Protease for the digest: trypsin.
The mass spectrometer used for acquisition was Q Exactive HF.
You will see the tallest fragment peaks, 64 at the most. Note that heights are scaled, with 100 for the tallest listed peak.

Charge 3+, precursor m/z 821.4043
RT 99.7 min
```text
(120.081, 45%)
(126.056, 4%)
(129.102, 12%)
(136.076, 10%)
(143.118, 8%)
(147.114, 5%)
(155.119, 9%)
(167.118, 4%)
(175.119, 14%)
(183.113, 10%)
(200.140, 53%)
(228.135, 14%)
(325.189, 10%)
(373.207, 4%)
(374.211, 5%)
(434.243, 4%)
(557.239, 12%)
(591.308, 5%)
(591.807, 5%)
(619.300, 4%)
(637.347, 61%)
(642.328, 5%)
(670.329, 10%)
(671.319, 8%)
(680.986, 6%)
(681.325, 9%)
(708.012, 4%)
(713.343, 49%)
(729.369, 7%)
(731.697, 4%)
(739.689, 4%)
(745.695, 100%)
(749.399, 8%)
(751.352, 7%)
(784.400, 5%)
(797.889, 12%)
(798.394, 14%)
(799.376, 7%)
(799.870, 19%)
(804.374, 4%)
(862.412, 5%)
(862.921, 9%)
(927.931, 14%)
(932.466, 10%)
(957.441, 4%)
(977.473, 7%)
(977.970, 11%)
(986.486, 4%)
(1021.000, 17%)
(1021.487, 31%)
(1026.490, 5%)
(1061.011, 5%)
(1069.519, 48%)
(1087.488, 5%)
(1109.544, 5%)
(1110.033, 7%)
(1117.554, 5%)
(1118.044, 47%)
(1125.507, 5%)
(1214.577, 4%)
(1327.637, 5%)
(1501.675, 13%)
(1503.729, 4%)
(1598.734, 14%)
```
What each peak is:
  745.695 y19+++
  637.347 y5
  200.140 a2
  713.343 y18+++
  1069.519 y18++
  1118.044 y19++
  120.081 imm F
  1021.000 y17++
  175.119 y1
  798.394 y13++ isotope
  927.931 y15++
  228.135 b2
  797.889 y13++
  977.970 y16++ isotope
  325.189 b3
  862.921 y14++ isotope
  729.369 y12++
  977.473 y16++
  862.412 y14++
  1061.011 y18-NH3++
  591.807 y10++ isotope
  591.308 y10++
  1109.544 y19-NH3++
Interpretation: NLPPSVMEHFETATRDPAFFR, confident, 99%
Formula: C111H164N30O32S
Theoretical neutral mass: 2461.1849 Da
Precursor mass error: +2.5 ppm
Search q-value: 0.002
Precursor neutral mass: 2461.191 Da
Peptide ends: one end was not made by the enzyme
Residues the ladder does not order: N1-L2, F10-E11, T12-D16, P17-F20